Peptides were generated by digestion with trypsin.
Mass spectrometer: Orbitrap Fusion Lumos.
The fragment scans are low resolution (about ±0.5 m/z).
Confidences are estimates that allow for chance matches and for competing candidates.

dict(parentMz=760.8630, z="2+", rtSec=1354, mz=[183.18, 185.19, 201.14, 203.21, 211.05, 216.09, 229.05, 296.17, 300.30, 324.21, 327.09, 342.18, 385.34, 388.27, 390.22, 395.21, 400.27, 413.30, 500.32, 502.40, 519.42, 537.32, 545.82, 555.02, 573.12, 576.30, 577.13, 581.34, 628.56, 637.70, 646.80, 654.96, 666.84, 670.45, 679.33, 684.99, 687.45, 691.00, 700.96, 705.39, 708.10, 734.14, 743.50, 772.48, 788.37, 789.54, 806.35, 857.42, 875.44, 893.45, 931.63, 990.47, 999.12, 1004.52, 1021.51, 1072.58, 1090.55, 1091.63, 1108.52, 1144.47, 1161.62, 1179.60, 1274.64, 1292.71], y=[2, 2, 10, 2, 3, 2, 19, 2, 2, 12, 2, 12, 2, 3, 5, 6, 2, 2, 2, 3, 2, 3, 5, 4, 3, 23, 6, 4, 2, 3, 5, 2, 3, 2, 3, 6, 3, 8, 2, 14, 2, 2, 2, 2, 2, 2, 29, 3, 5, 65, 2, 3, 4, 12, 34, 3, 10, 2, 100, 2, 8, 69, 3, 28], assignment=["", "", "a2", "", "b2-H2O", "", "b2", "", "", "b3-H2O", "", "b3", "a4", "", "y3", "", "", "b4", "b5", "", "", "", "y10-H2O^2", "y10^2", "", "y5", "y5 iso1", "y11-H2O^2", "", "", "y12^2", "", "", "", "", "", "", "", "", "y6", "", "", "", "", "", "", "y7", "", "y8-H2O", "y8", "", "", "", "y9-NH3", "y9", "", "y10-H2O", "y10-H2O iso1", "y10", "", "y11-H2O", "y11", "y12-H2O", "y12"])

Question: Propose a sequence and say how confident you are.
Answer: {"EVLASQSTEGENTR": "near certain"}

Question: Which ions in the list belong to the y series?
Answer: y3, y5, y6, y7, y8, y9, y10, y11 and y12.

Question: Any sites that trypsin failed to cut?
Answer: No site was missed.